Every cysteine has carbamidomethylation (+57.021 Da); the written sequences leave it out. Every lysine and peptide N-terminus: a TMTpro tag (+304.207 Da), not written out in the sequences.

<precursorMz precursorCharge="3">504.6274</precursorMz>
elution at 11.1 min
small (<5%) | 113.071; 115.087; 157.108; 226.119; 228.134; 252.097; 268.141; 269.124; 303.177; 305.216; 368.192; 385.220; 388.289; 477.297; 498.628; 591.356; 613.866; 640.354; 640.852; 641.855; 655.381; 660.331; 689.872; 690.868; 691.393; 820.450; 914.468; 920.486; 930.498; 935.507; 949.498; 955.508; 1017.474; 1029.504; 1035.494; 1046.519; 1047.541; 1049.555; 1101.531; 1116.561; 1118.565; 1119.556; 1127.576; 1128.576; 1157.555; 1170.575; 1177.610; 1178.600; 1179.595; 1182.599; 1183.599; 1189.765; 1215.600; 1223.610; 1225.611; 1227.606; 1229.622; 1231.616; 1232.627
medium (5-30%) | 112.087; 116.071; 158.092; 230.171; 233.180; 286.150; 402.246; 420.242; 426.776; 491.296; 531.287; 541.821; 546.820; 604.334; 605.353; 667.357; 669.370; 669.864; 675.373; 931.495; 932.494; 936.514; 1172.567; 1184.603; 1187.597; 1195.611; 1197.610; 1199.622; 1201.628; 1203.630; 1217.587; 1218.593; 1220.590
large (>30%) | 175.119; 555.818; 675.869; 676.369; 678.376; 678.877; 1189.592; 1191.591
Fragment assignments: 175.119: y1 +R, 303.177: y2 +Q, 402.246: y3 +V, 531.287: y4 +E, 660.331: y5 +E, 546.820: y6++ +K, 420.242: b1 +D, 426.776: b2++ +K, 491.296: b3++ +E, 555.818: b4++ +E, 605.353: b5++ +V, 157.108: y1-H2O, 158.092: y1-NH3, 286.150: y2-NH3, 385.220: y3-NH3, 498.628: p-H2O+++, 691.393: int KEE, 112.087: imm R-NH3, 305.216: tag ion
Candidate: DKEEVQR
Estimated probability: 0.99
Next best: none
Chemical formula: C52[13C]14H112N14[15N]4O21; Mass error: +0.2 ppm; Matched intensity: 21%; Bond coverage: 6 of 6

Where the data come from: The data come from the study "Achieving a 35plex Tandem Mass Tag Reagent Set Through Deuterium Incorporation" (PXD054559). The sample was obtained from Homo sapiens. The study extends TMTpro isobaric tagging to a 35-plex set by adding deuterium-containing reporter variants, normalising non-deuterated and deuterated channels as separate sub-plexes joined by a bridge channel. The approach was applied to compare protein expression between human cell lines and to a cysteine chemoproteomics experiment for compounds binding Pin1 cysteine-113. The sample: material: cells. enzyme=trypsin. Fragmentation was done with HCD.